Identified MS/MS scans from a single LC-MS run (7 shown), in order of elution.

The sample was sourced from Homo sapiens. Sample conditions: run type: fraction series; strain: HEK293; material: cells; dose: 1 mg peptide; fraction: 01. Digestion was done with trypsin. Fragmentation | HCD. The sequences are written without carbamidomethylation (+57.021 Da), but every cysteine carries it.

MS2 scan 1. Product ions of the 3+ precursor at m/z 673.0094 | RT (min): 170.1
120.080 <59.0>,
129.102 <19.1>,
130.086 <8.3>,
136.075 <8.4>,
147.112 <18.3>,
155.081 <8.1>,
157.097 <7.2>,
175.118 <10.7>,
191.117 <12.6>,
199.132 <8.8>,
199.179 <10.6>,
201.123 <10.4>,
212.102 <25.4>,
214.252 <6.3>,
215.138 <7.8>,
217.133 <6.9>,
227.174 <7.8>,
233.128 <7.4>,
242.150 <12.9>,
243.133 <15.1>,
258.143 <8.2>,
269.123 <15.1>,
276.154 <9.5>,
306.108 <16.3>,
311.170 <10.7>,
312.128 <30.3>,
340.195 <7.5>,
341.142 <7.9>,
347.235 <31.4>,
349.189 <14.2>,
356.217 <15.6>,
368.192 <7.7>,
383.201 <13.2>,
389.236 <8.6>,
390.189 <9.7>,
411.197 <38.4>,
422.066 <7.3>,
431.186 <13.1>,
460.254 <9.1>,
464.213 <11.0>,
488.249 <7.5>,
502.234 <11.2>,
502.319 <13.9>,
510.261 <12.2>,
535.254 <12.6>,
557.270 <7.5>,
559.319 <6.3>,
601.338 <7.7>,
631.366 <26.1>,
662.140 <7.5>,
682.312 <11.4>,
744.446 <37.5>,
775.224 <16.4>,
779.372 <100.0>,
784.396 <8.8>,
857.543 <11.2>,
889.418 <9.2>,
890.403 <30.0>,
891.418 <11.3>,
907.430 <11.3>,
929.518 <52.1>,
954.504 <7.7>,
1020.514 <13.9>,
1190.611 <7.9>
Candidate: (+43.01)-GPNVVGPYGLLQPFADAMK
Estimated probability: 0.99
Mods: carbamylation on the N-terminus
Theoretical neutral mass: 2016.0139 Da
Protein match: NADH-ubiquinone oxidoreductase chain 1 (MT-ND1, P03886)
Protein positions: 36-54
Interpreted peaks: F immonium 120.08; y(1)-H2O 129.10; y(1)-NH3 130.09; Y immonium 136.08; y(1) 147.11; internal-GP 155.08; internal-VG 157.10; internal-LL-CO 199.18; internal-PN 212.10; internal-LL 227.17; internal-LQ 242.15; internal-PNV 311.17; b(3) 312.13; y(3) 349.19; a(4) 383.20; y(7)²⁺ 390.19; b(4) 411.20; y(4) 464.21; b(5) 510.26; y(5) 535.25; y(6) 682.31; y(7) 779.37; y(8)-H2O 889.42; y(8)-NH3 890.40; y(8) 907.43; y(9) 1020.51; y(11) 1190.61

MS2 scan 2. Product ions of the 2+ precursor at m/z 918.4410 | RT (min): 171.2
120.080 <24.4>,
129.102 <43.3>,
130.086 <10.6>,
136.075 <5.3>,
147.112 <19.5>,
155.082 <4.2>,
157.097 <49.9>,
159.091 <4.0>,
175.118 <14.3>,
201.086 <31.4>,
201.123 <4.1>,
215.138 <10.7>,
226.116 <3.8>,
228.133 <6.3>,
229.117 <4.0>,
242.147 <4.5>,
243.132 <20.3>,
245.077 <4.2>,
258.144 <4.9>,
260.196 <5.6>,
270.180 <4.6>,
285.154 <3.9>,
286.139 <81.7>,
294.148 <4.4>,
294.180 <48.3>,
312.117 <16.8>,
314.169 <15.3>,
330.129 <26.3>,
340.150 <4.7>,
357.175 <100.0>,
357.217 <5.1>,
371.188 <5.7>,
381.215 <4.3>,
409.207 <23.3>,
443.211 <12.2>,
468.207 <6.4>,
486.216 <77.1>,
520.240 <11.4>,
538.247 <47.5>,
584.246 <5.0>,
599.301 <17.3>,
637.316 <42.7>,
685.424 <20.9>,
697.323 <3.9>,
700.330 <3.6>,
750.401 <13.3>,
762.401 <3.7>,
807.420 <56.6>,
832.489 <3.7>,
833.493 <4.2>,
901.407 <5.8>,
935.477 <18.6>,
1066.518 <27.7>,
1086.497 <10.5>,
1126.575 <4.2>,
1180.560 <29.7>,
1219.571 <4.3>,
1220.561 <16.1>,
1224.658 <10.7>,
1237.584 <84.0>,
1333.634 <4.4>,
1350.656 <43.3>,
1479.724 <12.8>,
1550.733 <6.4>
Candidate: (+43.01)-LEAELGNMQGLVEDFK
Estimated probability: 0.99
Mods: carbamylation on the N-terminus
Theoretical neutral mass: 1834.8771 Da
Protein match: Keratin, type II cytoskeletal 8 (KRT8, P05787)
Protein positions: 161-176
Interpreted peaks: F immonium 120.08; a(1) 129.10; y(1)-NH3 130.09; y(1) 147.11; b(1) 157.10; internal-EA 201.09; internal-VE-CO 201.12; internal-EL-CO 215.14; internal-VE 229.12; internal-EL 243.13; internal-ED 245.08; a(2) 258.14; internal-GLV 270.18; internal-LGN 285.15; b(2) 286.14; y(2) 294.18; internal-EAE-H2O 312.12; internal-AEL 314.17; internal-EAE 330.13; b(3) 357.18; internal-AELG 371.19; y(3) 409.21; internal-EAEL 443.21; b(4)-H2O 468.21; b(4) 486.22; y(4)-H2O 520.24; y(4) 538.25; b(5) 599.30; y(5) 637.32; y(6) 750.40; y(7) 807.42; b(8) 901.41; y(8) 935.48; y(9) 1066.52; y(10) 1180.56; y(11)-H2O 1219.57; y(11)-NH3 1220.56; y(11) 1237.58; y(12)-NH3 1333.63; y(12) 1350.66; y(14) 1550.73

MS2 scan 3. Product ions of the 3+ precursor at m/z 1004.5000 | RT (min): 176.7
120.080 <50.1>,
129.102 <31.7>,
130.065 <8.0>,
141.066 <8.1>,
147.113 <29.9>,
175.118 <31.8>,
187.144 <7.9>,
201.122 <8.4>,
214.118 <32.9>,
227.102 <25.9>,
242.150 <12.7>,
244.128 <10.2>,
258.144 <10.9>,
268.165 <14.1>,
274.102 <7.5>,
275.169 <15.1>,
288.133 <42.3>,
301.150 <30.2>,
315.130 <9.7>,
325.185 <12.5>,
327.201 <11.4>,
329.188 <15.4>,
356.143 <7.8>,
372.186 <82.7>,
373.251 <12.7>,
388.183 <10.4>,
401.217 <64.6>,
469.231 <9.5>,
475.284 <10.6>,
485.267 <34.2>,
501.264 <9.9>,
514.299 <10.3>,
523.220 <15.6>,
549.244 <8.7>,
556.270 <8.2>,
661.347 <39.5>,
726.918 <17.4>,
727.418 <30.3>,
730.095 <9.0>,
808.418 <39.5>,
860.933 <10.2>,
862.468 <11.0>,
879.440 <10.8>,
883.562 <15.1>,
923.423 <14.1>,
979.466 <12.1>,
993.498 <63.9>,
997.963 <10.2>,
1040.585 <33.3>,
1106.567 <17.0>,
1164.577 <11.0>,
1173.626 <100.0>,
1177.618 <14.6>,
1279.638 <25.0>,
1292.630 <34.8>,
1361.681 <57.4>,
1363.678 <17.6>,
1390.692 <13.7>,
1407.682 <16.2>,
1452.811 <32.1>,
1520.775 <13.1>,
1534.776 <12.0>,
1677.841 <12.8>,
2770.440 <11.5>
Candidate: (+43.01)-SGLAIVSQHDLDQLQADAINAFGESLQK
Estimated probability: 0.98
Mods: carbamylation on the N-terminus
Theoretical neutral mass: 3010.4996 Da
Protein match: Nuclear pore complex protein Nup205 (NUP205, Q92621)
Protein positions: 1950-1977
Interpreted peaks: F immonium 120.08; y(1)-H2O 129.10; y(1) 147.11; internal-GLA 242.15; y(2)-NH3 258.14; internal-GES 274.10; y(2) 275.17; b(3) 301.15; internal-QAD 315.13; b(4) 372.19; y(4) 475.28; b(5) 485.27; y(6) 661.35; y(7) 808.42; y(8) 879.44; y(9) 993.50; y(10) 1106.57; y(11) 1177.62; b(12) 1279.64; y(12) 1292.63; y(13) 1363.68; b(13) 1407.68; b(14) 1520.78

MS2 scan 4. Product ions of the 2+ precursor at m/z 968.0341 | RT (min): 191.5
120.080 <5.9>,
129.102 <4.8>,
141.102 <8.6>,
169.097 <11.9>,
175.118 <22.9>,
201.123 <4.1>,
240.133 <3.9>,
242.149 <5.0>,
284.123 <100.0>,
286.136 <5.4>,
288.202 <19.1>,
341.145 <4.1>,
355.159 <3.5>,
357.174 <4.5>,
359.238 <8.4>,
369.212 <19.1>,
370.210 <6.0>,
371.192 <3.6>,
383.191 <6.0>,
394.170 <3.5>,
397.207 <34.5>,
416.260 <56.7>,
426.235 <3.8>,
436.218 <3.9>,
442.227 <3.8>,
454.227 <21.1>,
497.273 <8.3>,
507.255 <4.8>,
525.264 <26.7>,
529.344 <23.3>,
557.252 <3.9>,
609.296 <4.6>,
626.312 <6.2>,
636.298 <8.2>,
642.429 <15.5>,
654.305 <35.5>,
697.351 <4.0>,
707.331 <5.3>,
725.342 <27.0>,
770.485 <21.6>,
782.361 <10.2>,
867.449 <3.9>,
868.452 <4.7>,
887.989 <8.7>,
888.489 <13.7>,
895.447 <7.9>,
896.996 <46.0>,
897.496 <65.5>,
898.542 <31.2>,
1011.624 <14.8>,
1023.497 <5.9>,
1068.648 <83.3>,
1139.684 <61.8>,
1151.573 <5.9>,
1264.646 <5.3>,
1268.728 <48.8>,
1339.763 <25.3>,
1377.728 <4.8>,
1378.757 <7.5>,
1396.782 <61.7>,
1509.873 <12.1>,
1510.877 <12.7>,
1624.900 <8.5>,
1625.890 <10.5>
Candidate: (+43.01)-VPADLGAEAGLQQLLGALR
Estimated probability: 0.99
Mods: carbamylation on the N-terminus
Theoretical neutral mass: 1934.0585 Da
Protein match: Sepiapterin reductase (SPR, P35270)
Protein positions: 66-84
Interpreted peaks: internal-PA-CO 141.10; internal-PA 169.10; y(1) 175.12; b(2) 240.13; internal-LQ 242.15; internal-PAD 284.12; y(2) 288.20; internal-ADLG 357.17; y(3) 359.24; internal-LGAE 371.19; internal-PADL 397.21; y(4) 416.26; internal-PADLG 454.23; internal-PADLGA 525.26; y(5) 529.34; y(6) 642.43; y(7) 770.49; y(18)-H2O²⁺ 887.99; y(18)-NH3²⁺ 888.49; y(18)²⁺ 897.00; y(18)²⁺+i 897.50; y(8) 898.54; y(9) 1011.62; y(10) 1068.65; y(11) 1139.68; y(12) 1268.73; y(13) 1339.76; y(14) 1396.78; y(15) 1509.87; y(15)+i 1510.88; y(16) 1624.90; y(16)+i 1625.89

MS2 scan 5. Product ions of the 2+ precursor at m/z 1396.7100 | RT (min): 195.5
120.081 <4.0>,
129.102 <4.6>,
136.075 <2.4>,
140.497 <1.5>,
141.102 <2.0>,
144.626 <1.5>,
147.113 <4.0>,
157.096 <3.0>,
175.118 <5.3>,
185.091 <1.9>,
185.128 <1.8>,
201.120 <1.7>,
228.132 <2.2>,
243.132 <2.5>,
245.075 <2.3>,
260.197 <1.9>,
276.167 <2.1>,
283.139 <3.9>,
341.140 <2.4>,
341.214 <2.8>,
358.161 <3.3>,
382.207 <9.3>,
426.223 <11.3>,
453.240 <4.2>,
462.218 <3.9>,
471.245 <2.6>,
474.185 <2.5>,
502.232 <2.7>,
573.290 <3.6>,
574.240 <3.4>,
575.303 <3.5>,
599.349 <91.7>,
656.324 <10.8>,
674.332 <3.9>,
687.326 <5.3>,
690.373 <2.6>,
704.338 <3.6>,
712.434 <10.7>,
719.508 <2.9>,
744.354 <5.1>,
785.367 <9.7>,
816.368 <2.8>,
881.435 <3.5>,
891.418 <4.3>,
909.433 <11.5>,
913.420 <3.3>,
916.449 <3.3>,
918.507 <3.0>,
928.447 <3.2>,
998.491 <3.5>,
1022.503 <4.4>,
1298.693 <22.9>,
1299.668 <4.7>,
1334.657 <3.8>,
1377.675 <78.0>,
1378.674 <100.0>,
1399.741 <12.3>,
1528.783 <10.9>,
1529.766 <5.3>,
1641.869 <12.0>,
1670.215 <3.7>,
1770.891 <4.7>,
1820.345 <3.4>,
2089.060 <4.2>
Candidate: SFLDELGFLEIETPMMNIIPGGAVAK
Estimated probability: 0.90
Mods: none
Theoretical neutral mass: 2791.4176 Da
Protein match: Lysine--tRNA ligase (KARS1, Q15046)
Protein positions: 256-281
Interpreted peaks: F immonium 120.08; y(1)-H2O 129.10; y(1) 147.11; y(2)-NH3 201.12; internal-GAV 228.13; internal-PGGA 283.14; internal-LDE 358.16; internal-PGGAV 382.21; internal-LDEL 471.25; internal-PMMN 474.19; y(7) 599.35; y(8) 712.43; b(7)-H2O 744.35; a(8) 881.44; b(8)-H2O 891.42; b(8) 909.43; y(13) 1298.69; y(14) 1399.74; y(15) 1528.78; y(16) 1641.87

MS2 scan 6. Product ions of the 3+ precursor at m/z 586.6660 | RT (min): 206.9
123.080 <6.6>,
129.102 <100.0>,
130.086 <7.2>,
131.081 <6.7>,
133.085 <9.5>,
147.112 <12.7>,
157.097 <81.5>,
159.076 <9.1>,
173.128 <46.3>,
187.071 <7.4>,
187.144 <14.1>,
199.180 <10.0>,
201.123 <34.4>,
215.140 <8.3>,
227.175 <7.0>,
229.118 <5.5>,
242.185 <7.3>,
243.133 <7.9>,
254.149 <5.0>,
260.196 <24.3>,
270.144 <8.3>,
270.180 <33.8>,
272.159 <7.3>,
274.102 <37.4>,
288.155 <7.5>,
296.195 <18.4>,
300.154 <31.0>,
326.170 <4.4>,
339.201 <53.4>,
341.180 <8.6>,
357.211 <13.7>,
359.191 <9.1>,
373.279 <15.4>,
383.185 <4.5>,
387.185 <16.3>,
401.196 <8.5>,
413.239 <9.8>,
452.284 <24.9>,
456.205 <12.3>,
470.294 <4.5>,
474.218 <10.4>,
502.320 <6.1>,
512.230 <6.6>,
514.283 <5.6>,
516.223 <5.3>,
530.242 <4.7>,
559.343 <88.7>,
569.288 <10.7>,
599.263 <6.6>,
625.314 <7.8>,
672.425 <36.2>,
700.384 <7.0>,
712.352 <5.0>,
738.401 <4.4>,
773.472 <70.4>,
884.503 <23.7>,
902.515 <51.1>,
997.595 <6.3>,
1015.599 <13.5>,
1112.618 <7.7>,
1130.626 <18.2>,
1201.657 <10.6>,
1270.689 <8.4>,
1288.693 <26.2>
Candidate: (+43.01)-ILSISADIETIGEILK
Estimated probability: 0.99
Mods: carbamylation on the N-terminus
Theoretical neutral mass: 1756.9822 Da
Protein match: Heterogeneous nuclear ribonucleoprotein K (HNRNPK, P61978)
Protein positions: 87-102
Interpreted peaks: a(1) 129.10; y(1)-NH3 130.09; internal-SA-CO 131.08; y(1) 147.11; b(1) 157.10; internal-SA 159.08; internal-LS-CO 173.13; internal-AD 187.07; y(3)²⁺ 187.14; internal-IL-CO 199.18; internal-LS 201.12; internal-TI 215.14; internal-IL 227.18; internal-DI 229.12; a(2) 242.19; internal-IE 243.13; internal-ISA-H2O 254.15; y(2) 260.20; internal-SIS-H2O 270.14; b(2) 270.18; internal-ISA 272.16; internal-SAD 274.10; internal-SIS 288.16; internal-ADI 300.15; b(3)-H2O 339.20; b(3) 357.21; internal-SISA 359.19; y(3) 373.28; internal-ISAD 387.19; internal-IGEI 413.24; b(4)-H2O 452.28; b(4) 470.29; y(4) 502.32; y(5) 559.34; y(6) 672.43; y(7) 773.47; y(8)-H2O 884.50; y(8) 902.52; y(9)-H2O 997.60; y(9) 1015.60; y(10)-H2O 1112.62; y(10) 1130.63; y(11) 1201.66; y(12)-H2O 1270.69; y(12) 1288.69

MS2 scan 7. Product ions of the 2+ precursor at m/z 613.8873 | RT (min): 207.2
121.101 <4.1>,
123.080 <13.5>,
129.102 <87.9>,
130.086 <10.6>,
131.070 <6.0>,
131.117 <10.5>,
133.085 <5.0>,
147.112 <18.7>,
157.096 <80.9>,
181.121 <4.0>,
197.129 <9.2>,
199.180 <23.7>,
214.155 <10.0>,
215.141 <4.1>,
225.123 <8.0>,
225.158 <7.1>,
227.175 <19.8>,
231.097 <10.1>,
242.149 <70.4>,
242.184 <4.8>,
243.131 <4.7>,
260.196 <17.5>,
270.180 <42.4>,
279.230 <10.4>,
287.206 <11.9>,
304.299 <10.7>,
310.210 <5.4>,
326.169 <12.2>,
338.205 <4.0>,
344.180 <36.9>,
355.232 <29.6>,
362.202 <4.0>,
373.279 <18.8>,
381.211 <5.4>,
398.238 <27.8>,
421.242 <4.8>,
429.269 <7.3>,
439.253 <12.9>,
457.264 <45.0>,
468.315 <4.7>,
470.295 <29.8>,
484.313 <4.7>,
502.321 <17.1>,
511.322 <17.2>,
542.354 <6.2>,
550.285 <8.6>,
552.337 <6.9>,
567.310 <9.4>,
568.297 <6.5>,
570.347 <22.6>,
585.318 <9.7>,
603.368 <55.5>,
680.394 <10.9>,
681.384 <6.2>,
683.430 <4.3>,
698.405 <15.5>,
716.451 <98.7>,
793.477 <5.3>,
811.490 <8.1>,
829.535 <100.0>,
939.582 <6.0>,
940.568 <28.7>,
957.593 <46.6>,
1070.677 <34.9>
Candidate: (+43.01)-ILQIITELIK
Estimated probability: 0.99
Mods: carbamylation on the N-terminus
Theoretical neutral mass: 1225.7646 Da
Protein match: ATP-dependent RNA helicase DHX29 (DHX29, Q7Z478)
Protein positions: 1356-1365
Interpreted peaks: a(1) 129.10; y(1)-NH3 130.09; y(1) 147.11; b(1) 157.10; internal-II-CO 199.18; internal-LQ-CO 214.16; internal-EL-H2O 225.12; internal-II 227.18; internal-TE 231.10; internal-LQ 242.15; a(2) 242.18; internal-EL 243.13; y(2) 260.20; b(2) 270.18; internal-ITE-H2O 326.17; internal-ITE 344.18; internal-LQI 355.23; y(3) 373.28; b(3)-NH3 381.21; b(3) 398.24; internal-IITE 457.26; internal-LQII 468.32; y(8)-H2O²⁺ 470.30; y(4)-H2O 484.31; y(4) 502.32; b(4) 511.32; y(5) 603.37; y(6) 716.45; y(7) 829.54; y(8)-H2O 939.58; y(8)-NH3 940.57; y(8) 957.59; y(9) 1070.68